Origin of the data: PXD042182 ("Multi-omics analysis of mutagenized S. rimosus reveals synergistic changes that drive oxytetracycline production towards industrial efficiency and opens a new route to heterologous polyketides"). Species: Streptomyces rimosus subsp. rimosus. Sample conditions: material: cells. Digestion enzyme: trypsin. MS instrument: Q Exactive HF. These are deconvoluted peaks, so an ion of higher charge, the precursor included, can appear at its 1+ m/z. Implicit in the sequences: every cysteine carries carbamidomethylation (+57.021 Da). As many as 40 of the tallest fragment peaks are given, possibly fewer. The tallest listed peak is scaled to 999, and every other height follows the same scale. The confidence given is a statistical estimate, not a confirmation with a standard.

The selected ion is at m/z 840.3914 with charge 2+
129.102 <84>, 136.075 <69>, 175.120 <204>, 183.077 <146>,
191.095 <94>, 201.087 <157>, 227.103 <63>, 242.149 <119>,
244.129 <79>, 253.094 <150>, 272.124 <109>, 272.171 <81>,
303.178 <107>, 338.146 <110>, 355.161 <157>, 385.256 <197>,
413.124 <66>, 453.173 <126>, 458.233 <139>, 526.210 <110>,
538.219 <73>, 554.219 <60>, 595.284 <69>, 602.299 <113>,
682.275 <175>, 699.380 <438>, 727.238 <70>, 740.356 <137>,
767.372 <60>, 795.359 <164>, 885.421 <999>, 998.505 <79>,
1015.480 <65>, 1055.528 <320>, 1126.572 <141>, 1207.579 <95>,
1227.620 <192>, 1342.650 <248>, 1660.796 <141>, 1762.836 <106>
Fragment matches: 175.12 (y1+); 458.23 (y4+); 602.30 (y6+); 885.42 (y8+); 998.51 (y9+); 1055.53 (y10+); 1126.57 (y11+); 1227.62 (y12+); 1342.65 (y13+); 740.36 (y14++); 201.09 (b2+); 338.15 (b3+); 453.17 (b4+); 554.22 (b5+); 682.28 (b7+); 795.36 (b8+); 183.08 (b2-H2O+); 767.37 (a8+); 242.15 (int(AGL)); 253.09 (int(HD))
Candidate: AEHDTAGLPWGSPGER
Probability correct: 99%
PTMs: none; Molecular formula: C72H106N22O25; Calculated monoisotopic mass: 1678.7699 Da; Cleavages seen: 10 of 15; Protein's organism: Streptomyces rimosus; Order taken from the database: A1-E2, P9-W10, G11-S12, P13-E15